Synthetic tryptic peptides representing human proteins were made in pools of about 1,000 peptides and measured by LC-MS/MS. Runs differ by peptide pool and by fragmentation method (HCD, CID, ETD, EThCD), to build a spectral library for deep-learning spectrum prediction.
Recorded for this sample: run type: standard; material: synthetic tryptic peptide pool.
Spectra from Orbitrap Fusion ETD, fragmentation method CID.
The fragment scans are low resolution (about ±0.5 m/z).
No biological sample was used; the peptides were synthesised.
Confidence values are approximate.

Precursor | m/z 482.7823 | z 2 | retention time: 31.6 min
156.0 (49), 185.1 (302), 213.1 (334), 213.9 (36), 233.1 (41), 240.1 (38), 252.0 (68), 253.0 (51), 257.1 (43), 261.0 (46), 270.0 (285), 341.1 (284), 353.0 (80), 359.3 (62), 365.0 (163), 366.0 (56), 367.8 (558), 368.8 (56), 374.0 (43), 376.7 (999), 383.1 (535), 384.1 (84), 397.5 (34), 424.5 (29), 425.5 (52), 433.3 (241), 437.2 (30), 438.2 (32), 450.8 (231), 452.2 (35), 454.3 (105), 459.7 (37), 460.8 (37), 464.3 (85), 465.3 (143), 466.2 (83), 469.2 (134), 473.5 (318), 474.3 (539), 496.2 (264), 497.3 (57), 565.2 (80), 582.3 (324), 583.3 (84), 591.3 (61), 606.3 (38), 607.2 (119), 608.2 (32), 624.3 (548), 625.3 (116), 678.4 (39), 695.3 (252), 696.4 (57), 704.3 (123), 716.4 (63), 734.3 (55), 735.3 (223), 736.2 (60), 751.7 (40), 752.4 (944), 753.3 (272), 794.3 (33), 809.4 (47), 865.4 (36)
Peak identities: 156.0 [y1], 270.0 [y2], 383.1 [y3], 496.2 [y4], 624.3 [y5], 752.4 [y6], 376.7 [y6^2], 865.4 [y7], 433.3 [y7^2], 213.1 [b2], 341.1 [b3], 469.2 [b4], 582.3 [b5], 695.3 [b6], 809.4 [b7], 252.0 [y2-H2O], 365.0 [y3-H2O], 606.3 [y5-H2O], 607.2 [y5-NH3], 735.3 [y6-NH3], 452.2 [b4-NH3], 565.2 [b5-NH3], 678.4 [b6-NH3], 185.1 [a2], 473.5 [parent-H2O^2], 366.0 [y3-H2O iso1], 384.1 [y3 iso1], 497.3 [y4 iso1], 583.3 [b5 iso1], 608.2 [y5-NH3 iso1], 625.3 [y5 iso1], 696.4 [b6 iso1], 736.2 [y6-NH3 iso1], 753.3 [y6 iso1]
Ranked matches:
1. VLQQLLNH, 99%
Modified residues: none
Elemental formula: C43H73N13O12
Calculated monoisotopic mass: 963.5502 Da
Precursor mass error: -0.1 ppm
Bond coverage: 7 of 7
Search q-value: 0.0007
Precursor neutral mass: 963.550 Da
Residues whose order the peaks leave open: none